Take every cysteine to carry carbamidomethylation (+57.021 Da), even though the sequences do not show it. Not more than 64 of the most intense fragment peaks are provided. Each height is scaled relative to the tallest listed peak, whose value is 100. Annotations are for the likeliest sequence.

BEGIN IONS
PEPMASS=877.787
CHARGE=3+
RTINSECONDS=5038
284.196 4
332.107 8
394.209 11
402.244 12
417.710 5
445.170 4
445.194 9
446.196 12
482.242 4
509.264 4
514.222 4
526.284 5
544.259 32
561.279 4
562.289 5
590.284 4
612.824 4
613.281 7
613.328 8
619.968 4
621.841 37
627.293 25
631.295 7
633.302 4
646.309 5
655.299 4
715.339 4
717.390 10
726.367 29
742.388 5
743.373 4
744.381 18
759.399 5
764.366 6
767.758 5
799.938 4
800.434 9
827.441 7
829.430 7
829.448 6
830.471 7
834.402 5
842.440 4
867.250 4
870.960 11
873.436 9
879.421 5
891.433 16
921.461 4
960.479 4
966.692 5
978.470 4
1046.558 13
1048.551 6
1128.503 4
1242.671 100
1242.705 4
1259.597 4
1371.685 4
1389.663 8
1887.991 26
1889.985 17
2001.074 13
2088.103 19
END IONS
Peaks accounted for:
mz,ion
402.244,y3
717.390,y6
830.471,y7
1046.558,y9
1242.671,y11
621.841,y11^2+
827.441,y16^2+
870.960,y17^2+
1887.991,y18
2001.074,y19
2088.103,y20
332.107,b3
445.194,b4
544.259,b5
631.295,b6
744.381,b7
891.433,b8
978.470,b9
1389.663,b14
612.824,y11-H2O^2+
613.328,y11-NH3^2+
613.281,b6-H2O
726.367,b7-H2O
873.436,b8-H2O
960.479,b9-H2O
1371.685,b14-H2O
526.284,PVTDL internal
Peptide call: SDEIVSIFSGGPSIPVTDLTDVLNR (0.99)
Modified residues: none | Calculated mass: 2630.3439 Da | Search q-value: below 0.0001 | Protein's organism: Flavobacterium johnsoniae | Observed mass: 2630.339 Da | Order not shown by the fragments: S1-E3, G10-I14, P15-V16, T17-D18, T20-V22, L23-R25

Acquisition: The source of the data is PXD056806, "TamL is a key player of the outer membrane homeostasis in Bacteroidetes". Origin (species): Flavobacterium johnsoniae. The sample: medium: CYE medium. Digestion protease: trypsin. The spectra were recorded on timsTOF Pro.